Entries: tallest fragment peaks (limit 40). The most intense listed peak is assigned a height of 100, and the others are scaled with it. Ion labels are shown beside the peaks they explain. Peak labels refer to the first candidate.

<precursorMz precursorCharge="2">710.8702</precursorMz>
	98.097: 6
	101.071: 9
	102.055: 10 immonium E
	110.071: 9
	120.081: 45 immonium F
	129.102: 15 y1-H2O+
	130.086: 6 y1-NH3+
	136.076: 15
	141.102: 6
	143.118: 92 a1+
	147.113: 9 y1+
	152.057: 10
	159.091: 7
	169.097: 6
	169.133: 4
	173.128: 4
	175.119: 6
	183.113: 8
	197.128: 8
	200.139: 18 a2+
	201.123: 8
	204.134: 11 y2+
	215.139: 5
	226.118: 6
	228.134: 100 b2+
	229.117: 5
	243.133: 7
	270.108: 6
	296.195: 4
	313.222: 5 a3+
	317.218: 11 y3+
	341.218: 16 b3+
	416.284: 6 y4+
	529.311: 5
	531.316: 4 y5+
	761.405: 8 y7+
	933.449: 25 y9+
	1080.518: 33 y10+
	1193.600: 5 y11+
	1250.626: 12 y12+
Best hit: [+57.0215]-LGIFGDTEDVLGK - good
Mods: carbamidomethylation on the N-terminus
Formula: C63H101N15O22
Theoretical neutral mass: 1419.7246 Da
Matched intensity: 75%
Bond coverage: 10 of 12
Protein match: Sarcoplasmic/endoplasmic reticulum calcium ATPase 3 (Atp2a3, Q64518)
Protein's organism: Mus musculus

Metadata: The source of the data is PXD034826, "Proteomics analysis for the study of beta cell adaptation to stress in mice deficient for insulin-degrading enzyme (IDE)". The analysed material came from Mus musculus. Sample conditions: strain: NOD; material: pancreatic islets. Digestion: trypsin. Acquired on timsTOF. The peak lists were processed by MaxQuant, which moves fragments of known charge to their 1+ m/z.